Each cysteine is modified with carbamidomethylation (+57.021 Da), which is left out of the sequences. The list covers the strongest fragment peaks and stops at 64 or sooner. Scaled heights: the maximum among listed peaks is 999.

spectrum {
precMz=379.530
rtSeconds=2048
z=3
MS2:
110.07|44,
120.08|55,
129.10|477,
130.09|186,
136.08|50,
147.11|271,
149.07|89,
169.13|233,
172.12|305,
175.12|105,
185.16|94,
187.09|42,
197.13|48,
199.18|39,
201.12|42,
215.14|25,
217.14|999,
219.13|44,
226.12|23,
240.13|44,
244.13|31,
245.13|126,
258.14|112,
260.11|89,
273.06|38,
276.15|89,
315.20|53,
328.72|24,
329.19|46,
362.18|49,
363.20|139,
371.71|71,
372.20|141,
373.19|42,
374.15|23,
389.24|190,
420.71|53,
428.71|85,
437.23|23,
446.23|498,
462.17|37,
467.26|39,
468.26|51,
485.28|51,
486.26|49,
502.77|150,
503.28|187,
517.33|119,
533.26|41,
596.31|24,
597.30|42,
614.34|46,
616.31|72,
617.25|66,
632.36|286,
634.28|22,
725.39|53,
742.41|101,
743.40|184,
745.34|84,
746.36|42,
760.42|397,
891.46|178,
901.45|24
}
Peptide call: MIMQDKLEK with an M+1 precursor (0.90)
PTMs: none; Formula: C48H86N12O15S2; Explained intensity: 67%; Cleavages seen: 8 of 8; Order taken from the database: none
Fragment ions: 129.10 = y1-H2O, 130.09 = y1-NH3, 147.11 = y1, 217.14 = a2, 244.13 = internal DK, 245.13 = b2, 258.14 = y2-H2O, 260.11 = internal MQ, 276.15 = y2, 371.71 = y6-H2O++, 372.20 = y6-NH3++, 373.19 = internal IMQ, 389.24 = y3, 437.23 = y7-H2O++, 446.23 = y7++, 485.28 = internal QDKL, 502.77 = y8++, 503.28 = y8++ isotope, 517.33 = y4, 632.36 = y5, 742.41 = y6-H2O, 743.40 = y6-NH3, 760.42 = y6, 891.46 = y7

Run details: The sample was obtained from Homo sapiens. Cleaved with trypsin. Which fragmentation method? HCD.